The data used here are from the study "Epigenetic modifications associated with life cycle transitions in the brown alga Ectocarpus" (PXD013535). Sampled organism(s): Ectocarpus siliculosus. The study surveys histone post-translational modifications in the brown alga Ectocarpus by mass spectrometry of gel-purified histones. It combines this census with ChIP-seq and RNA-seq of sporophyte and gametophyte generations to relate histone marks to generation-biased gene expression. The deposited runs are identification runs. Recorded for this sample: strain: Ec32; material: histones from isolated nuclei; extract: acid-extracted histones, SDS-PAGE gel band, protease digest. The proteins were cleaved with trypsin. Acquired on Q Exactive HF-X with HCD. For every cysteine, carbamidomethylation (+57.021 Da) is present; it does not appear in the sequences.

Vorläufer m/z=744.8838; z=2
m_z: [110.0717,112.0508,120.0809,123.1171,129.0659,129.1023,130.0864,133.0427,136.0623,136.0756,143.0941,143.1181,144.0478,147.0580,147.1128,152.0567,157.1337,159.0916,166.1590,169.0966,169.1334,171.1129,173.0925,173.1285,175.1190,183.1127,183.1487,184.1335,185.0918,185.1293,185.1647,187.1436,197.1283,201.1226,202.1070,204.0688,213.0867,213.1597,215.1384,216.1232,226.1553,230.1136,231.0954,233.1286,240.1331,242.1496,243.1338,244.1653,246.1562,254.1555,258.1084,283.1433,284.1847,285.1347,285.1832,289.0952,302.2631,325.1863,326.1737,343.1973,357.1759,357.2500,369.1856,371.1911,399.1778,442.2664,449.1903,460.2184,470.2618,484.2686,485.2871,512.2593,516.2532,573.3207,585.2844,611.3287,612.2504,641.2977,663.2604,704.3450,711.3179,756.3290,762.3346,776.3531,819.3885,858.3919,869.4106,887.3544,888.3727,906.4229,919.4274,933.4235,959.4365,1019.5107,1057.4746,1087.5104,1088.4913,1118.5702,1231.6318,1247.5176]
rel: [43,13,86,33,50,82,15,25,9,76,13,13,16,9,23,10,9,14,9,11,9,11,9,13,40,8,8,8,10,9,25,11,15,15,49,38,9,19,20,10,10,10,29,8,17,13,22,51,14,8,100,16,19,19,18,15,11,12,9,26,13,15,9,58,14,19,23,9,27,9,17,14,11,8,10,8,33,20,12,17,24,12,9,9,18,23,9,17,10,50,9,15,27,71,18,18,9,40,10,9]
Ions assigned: 147.1128 [y1], 244.1653 [y2], 357.2500 [y3], 573.3207 [y5], 819.3885 [y7], 906.4229 [y8], 1019.5107 [y9], 1118.5702 [y10], 129.0659 [b2], 258.1084 [b3], 371.1911 [b4], 470.2618 [b5], 129.1023 [y1-18], 130.0864 [y1-17], 226.1553 [y2-18], 230.1136 [a3], 343.1973 [a4], 442.2664 [a5], 326.1737 [int(DLP)]
Plausible peptides:
1. GAEIVISDMTDLPK: 0.99
Modified residues: none
Molecular formula: C64H109N15O23S
Calculated mass: 1487.7541 Da
Explained intensity: 33%
Bonds covered: 10 of 13
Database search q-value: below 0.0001
From protein: Haloacid dehalogenase-like hydrolase (Esi_0100_0020, D8LC90)
Position in protein: 276-289
Species: Ectocarpus siliculosus
Measured neutral mass: 1487.753 Da
Probable co-eluting peptide: GFGHIVLTTTFGIMDHEEAR, charge 3, m/z 744.37; its peaks: 175.1190 [y1], 246.1562 [y2], 399.1778 [b4], 512.2593 [b5], 611.3287 [b6], 641.2977 [y5], 756.3290 [y6], 1057.4746 [y9]